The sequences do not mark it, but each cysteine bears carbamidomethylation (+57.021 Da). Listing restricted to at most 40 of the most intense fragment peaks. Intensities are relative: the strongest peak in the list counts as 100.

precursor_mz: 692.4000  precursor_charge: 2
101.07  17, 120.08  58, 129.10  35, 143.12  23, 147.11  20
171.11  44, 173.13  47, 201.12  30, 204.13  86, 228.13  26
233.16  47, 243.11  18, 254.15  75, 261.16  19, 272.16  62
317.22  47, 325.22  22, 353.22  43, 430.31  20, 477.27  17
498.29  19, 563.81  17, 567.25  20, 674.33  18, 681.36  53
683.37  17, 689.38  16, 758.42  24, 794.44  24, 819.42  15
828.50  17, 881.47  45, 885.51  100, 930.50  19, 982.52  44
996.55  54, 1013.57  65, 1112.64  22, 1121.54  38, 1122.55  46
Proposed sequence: VATVQGNGNLLIGK
Confidence: 0.99
Molecular formula: C60H106N18O19
Share of listed intensity explained: 58%
Backbone bonds with an ion: 9 of 13
Observed mass: 1382.785 Da
Marked peaks:
885.51: y9
204.13: y2
254.15: b3-H2O
1013.57: y10
272.16: b3
996.55: y10-NH3
173.13: internal TV-CO
317.22: y3
171.11: b2
353.22: b4-H2O
129.10: y1-H2O
201.12: internal TV
228.13: internal VQ
143.12: a2
1112.64: y11
147.11: y1
430.31: y4
101.07: imm(Q)
828.50: y8

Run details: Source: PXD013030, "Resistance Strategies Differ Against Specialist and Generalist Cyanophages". Recorded for this sample: organism: Synechococcus; treatment: uninfected. The peptides come from proteins digested with trypsin. Setup: Q Exactive, HCD.